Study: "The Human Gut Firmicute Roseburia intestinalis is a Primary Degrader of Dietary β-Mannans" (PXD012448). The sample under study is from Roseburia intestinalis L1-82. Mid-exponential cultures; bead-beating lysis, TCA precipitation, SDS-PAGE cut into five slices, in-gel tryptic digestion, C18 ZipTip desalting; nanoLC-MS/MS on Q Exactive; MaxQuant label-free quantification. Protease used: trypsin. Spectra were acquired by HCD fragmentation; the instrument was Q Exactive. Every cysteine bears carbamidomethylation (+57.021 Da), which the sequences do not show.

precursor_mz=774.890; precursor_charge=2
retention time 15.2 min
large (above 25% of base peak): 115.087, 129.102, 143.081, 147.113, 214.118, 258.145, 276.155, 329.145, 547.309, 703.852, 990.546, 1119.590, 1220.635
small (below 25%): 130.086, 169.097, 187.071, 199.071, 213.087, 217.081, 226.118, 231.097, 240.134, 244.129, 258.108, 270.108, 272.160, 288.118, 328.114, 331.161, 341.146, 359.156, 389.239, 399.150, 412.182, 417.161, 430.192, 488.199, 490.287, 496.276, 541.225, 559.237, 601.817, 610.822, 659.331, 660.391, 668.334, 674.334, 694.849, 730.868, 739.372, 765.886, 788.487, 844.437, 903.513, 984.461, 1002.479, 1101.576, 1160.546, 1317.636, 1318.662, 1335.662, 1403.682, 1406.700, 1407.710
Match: AAADTESDKIGTLEK 99%
Elemental formula: C64H109N17O27
Matched intensity: 90%
Backbone bonds with an ion: 14 of 14
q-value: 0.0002
Species: Roseburia intestinalis
Neutral mass: 1547.765 Da
Residues whose order the peaks leave open: none
Annotation:
m/z 147.113: y1
m/z 276.155: y2
m/z 389.239: y3
m/z 490.287: y4
m/z 547.309: y5
m/z 660.391: y6
m/z 788.487: y7
m/z 903.513: y8
m/z 990.546: y9
m/z 1119.590: y10
m/z 1220.635: y11
m/z 610.822: y11++
m/z 1335.662: y12
m/z 668.334: y12++
m/z 1406.700: y13
m/z 703.852: y13++
m/z 739.372: y14++
m/z 143.081: b2
m/z 214.118: b3
m/z 329.145: b4
m/z 430.192: b5
m/z 559.237: b6
m/z 1002.479: b10
m/z 1160.546: b12
m/z 129.102: y1-H2O
m/z 130.086: y1-NH3
m/z 258.145: y2-H2O
m/z 1101.576: y10-H2O
m/z 601.817: y11-H2O++
m/z 659.331: y12-H2O++
m/z 694.849: y13-H2O++
m/z 412.182: b5-H2O
m/z 541.225: b6-H2O
m/z 984.461: b10-H2O
m/z 115.087: a2
m/z 765.886: p-H2O++
m/z 187.071: int. AD
m/z 199.071: int. DT-H2O
m/z 213.087: int. TE-H2O
m/z 217.081: int. DT
m/z 231.097: int. TE
m/z 244.129: int. DK
m/z 258.108: int. AAD
m/z 270.108: int. ADT-H2O
m/z 272.160: int. IGT
m/z 288.118: int. ADT
m/z 331.161: int. SDK
m/z 359.156: int. AADT
m/z 417.161: int. ADTE
m/z 1407.710: y13 iso1